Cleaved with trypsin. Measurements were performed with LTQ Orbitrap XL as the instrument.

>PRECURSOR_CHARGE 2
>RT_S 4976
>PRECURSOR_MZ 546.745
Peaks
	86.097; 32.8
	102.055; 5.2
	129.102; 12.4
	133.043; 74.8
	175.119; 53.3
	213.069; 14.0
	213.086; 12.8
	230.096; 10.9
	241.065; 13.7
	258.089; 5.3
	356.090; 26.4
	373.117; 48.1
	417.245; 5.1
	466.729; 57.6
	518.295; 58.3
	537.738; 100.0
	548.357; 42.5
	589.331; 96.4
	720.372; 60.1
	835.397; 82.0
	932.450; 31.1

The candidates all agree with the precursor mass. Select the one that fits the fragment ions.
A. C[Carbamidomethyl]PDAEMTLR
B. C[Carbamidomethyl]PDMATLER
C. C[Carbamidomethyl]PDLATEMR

C[Carbamidomethyl]PDMATLER, candidate B. b and y ion matches: 7 for A, 10 for B and 7 for C.

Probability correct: 99%
Assigned peaks:
- 86.097: immonium L/I
- 102.055: immonium E
- 133.043: a1
- 175.119: y1
- 213.086: internal-PD
- 230.096: a2
- 258.089: b2
- 373.117: b3
- 417.245: y3
- 466.729: y8²⁺
- 518.295: y4
- 537.738: prec-H2O²⁺
- 589.331: y5
- 720.372: y6
- 835.397: y7
- 932.450: y8